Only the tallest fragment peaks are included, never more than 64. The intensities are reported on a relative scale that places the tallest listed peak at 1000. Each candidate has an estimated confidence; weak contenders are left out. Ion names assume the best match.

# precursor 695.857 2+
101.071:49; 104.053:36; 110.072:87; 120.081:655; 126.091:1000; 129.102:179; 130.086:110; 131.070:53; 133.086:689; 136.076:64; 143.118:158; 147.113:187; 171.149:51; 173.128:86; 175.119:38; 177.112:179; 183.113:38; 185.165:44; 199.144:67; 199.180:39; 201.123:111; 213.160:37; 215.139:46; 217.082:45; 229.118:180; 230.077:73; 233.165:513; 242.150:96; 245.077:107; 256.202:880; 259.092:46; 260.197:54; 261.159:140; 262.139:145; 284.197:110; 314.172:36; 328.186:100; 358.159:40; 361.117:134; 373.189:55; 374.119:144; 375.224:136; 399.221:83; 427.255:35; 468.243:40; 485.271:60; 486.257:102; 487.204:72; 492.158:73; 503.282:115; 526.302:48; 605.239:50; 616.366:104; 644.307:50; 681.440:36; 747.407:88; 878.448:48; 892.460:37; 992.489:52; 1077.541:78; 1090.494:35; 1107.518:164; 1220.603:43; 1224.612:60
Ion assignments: y1-H2O 129.102, y1-NH3 130.086, y1 147.113, a2 185.165, b2 213.160, a3 256.202, y2 260.197, b3 284.197, internal AEL 314.172, b4 399.221, b5-H2O 468.243, b5 486.257, y5 616.366, y8 992.489, y9-NH3 1090.494, y9 1107.518
Assignment: IVADSEC[+57.0215]RAELK - 0.90
PTMs: carbamidomethylation on C7 | Elemental formula: C57H99N17O21S | Intensity explained: 26% | Bonds covered: 7 of 11 | Protein match: Sestrin-2 (SESN2, P58004) | Position in protein: 2-13 | Observed mass: 1389.699 Da | Order taken from the database: I1-V2, E6-C7, R8-E10

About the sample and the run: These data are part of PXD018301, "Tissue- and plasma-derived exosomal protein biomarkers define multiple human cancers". The study's record names Homo sapiens and Mus musculus. The sample: strain: Pan02 (pancreatic cancer cell line); material: exosomes from cell culture supernatant; extract: sequential ultracentrifugation, tryptic digest. Cleaved with trypsin. Peptides were fragmented with HCD.